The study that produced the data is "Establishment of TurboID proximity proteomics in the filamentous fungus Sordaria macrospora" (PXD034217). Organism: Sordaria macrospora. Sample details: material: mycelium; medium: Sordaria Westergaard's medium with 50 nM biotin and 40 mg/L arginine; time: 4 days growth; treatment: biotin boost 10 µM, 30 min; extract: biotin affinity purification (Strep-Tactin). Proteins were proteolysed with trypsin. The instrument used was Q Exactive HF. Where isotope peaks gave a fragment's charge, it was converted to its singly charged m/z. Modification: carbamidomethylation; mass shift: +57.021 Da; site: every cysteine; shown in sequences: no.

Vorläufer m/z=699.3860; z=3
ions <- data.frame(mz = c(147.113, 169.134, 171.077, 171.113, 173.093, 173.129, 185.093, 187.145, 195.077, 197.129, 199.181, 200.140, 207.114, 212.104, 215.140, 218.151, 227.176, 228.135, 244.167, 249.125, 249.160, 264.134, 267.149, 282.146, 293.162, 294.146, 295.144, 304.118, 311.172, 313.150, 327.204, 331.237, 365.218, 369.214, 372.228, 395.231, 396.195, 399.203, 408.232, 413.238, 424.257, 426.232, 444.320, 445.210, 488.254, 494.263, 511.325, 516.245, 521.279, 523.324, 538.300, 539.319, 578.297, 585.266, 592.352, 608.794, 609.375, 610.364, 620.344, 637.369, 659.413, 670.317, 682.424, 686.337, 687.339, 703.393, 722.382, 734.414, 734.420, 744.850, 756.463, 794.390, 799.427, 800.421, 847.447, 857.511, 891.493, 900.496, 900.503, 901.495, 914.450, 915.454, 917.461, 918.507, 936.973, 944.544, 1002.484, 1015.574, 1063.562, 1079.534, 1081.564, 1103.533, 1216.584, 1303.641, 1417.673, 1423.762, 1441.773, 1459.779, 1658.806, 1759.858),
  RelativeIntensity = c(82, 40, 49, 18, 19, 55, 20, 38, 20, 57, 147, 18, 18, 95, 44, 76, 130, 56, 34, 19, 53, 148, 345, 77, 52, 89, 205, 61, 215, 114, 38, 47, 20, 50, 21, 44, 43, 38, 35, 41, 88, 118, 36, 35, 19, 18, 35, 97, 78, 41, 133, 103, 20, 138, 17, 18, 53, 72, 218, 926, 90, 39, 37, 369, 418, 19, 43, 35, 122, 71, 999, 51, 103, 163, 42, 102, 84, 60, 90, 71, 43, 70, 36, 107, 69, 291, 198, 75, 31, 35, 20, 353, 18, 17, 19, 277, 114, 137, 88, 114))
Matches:
1) NPVLNVPPSYASTPSQLLAK | very strong
Formula: C95H154N24O29
Mass error: +2.3 ppm
Cleavages seen: 16 of 19
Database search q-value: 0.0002
Source protein: Amine oxidase (SMACR_00731, A0A8S9A3S4)
Location: 635-654
Protein's organism: Sordaria macrospora
Ion assignments: 147.113 is y1, 218.151 is y2, 331.237 is y3, 444.320 is y4, 659.413 is y6, 756.463 is y7, 857.511 is y8, 944.544 is y9, 1015.574 is y10, 1459.779 is y14, 212.104 is b2, 311.172 is b3, 424.257 is b4, 538.300 is b5, 637.369 is b6, 734.420 is b7, 918.507 is b9, 1081.564 is b10, 200.140 is y2-H2O, 1441.773 is y14-H2O, 195.077 is b2-NH3, 293.162 is b3-H2O, 294.146 is b3-NH3, 620.344 is b6-NH3, 900.496 is b9-H2O, 1063.562 is b10-H2O, 609.375 is a6, 169.134 is internal PV-CO, 185.093 is internal PS, 197.129 is internal PV, 199.181 is internal LL-CO, 227.176 is internal LL, 228.135 is internal LN, 264.134 is internal PPS-H2O, 282.146 is internal PPS, 313.150 is internal PSQ, 327.204 is internal VLN, 445.210 is internal PPSY, 516.245 is internal PPSYA, 523.324 is internal PVLNV, 539.319 is internal PSQLL